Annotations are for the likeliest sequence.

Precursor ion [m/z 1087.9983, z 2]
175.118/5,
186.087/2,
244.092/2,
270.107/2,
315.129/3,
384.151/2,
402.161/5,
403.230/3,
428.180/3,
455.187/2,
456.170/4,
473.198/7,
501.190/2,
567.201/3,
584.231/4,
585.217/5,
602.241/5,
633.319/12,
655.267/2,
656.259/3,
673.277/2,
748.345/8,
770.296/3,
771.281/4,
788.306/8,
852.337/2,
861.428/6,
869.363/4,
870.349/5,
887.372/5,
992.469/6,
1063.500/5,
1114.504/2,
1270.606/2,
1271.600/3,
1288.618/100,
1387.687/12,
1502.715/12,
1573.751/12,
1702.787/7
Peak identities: 175.118 (y1 +R); 403.230 (y3 +LD); 633.319 (y5 +TE); 748.345 (y6 +D); 861.428 (y7 +I); 992.469 (y8 +M); 1063.500 (y9 +A); 1288.618 (y11 +PQ); 1387.687 (y12 +V); 1502.715 (y13 +D); 1573.751 (y14 +A); 1702.787 (y15 +E); 402.161 (b4); 473.198 (b5 +A); 602.241 (b6 +E); 673.277 (b7 +A); 788.306 (b8 +D); 887.372 (b9 +V); 1270.606 (y11-H2O); 1271.600 (y11-NH3); 270.107 (b3-H2O); 384.151 (b4-H2O); 455.187 (b5-H2O); 456.170 (b5-NH3); 584.231 (b6-H2O); 585.217 (b6-NH3); 655.267 (b7-H2O); 770.296 (b8-H2O); 771.281 (b8-NH3); 869.363 (b9-H2O); 870.349 (b9-NH3); 186.087 (internal-NA); 244.092 (internal-EN); 315.129 (internal-ENA)
Suggested sequence: ASENAEADVPQAMIDTELDR, firm
Chemical formula: C88H143N25O37S | Precursor mass error: +1.1 ppm | Intensity explained: 95% | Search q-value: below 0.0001 | Protein match: Trigger factor (tig, A0ABM5LZT8) | Taxon: Bacillus atrophaeus | Stretches of unproven order: A1-N4, P10-Q11, T16-E17, L18-D19

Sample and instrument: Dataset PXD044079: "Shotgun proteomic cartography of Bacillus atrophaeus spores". The origin of the sample is Bacillus atrophaeus ATCC 9372. The sample: strain: ATCC 9372; material: spores; extract: SDS-PAGE single band, trypsin digest. The digesting enzyme was trypsin. Instrument for these spectra: Q Exactive HF.